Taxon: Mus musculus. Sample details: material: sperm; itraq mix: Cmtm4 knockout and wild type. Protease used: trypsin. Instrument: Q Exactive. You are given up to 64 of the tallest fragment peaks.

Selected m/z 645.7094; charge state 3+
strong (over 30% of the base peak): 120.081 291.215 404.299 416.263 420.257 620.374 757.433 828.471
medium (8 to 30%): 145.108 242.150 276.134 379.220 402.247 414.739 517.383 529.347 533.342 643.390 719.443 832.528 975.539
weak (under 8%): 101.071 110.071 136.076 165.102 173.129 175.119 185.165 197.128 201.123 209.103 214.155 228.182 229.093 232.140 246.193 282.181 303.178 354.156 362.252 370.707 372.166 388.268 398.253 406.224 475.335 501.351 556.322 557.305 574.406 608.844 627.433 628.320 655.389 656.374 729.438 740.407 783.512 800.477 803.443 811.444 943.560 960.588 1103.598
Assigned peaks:
  291.215 y1+ +K[+144.1021]
  420.257 y2+ +E
  533.342 y3+ +I
  620.374 y4+ +S
  719.443 y5+ +V
  832.528 y6+ +L
  960.588 y7+ +Q
  303.178 b2+ +[+144.1021]-AS
  416.263 b3+ +L
  529.347 b4+ +I
  643.390 b5+ +N
  757.433 b6+ +N
  828.471 b7+ +A
  975.539 b8+ +F
  1103.598 b9+ +Q
  402.247 y2-H2O+
  943.560 y7-NH3+
  398.253 b3-H2O+
  740.407 b6-NH3+
  811.444 b7-NH3+
  388.268 a3+
  501.351 a4+
  729.438 a6+
  800.477 a7+
  173.129 int SL-CO
  201.123 int SL
  214.155 int QL-CO
  229.093 int NN
  242.150 int QL
  276.134 int FQ
  101.071 Imm-Q
  120.081 Imm-F
  145.108 cleaved tag
Matches:
- [+144.1021]-ASLINNAFQLVSIEK[+144.1021]	0.99
Elemental formula: C82[13C]6H147N21[15N]2O25; Theoretical neutral mass: 1934.1080 Da; Explained intensity: 76%; Bonds covered: 13 of 14; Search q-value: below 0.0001; Neutral mass: 1934.106 Da